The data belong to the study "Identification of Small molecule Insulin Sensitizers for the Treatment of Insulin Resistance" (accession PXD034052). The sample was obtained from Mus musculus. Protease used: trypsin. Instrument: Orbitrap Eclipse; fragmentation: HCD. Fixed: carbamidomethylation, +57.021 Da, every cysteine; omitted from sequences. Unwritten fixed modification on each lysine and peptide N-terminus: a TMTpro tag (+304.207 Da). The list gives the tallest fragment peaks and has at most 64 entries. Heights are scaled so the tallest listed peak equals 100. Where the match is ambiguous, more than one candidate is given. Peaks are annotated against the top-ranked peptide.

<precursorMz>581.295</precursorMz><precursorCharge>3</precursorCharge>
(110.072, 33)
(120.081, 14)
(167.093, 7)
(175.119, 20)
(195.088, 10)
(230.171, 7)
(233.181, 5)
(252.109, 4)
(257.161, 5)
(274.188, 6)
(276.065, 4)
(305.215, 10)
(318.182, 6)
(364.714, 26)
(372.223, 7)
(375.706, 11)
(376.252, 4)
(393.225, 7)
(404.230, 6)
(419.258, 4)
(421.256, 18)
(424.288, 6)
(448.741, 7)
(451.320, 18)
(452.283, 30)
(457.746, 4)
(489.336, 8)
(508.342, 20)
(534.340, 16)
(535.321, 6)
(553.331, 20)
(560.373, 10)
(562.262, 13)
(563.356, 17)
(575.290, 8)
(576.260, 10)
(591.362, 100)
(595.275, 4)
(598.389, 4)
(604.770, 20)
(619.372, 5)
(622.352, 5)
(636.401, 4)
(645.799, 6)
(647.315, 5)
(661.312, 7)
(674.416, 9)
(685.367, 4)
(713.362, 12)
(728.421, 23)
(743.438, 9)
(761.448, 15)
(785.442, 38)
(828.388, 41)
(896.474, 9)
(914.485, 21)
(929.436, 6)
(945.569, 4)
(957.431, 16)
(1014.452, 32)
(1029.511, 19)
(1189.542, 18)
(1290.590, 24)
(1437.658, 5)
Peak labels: y1 (175.12), y2 (274.19), y3 (421.26), y4 (534.34), y5 (591.36), y6 (728.42), y6^2+ (364.71), y7 (785.44), y7^2+ (393.23), y8 (914.49), y8^2+ (457.75), y9 (1029.51), y10 (1189.54), y10^2+ (595.28), y11 (1290.59), y11^2+ (645.80), b1 (452.28), b2 (553.33), b3 (713.36), b4 (828.39), b5 (957.43), b6 (1014.45), b7^2+ (576.26), b8^2+ (604.77), b9^2+ (661.31), y2-17 (257.16), y3-17 (404.23), y8-18 (896.47), y8-18^2+ (448.74), b2-18 (535.32), a1 (424.29), a3 (685.37), a5 (929.44), p-18^3+ (575.29), GH-28 internal (167.09), GH internal (195.09), GHG internal (252.11), CD internal (276.07), GIF internal (318.18), Imm-H (110.07), Imm-F (120.08), cleaved tag (305.22)
What it could be: {"FTCDEGHGIFVR": "99%"}
Modifications: only the fixed ones; Monoisotopic mass: 1740.8578 Da; Intensity explained: 78%; Backbone bonds with an ion: 11 of 11; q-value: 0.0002; Precursor neutral mass: 1740.863 Da; Order not shown by the fragments: none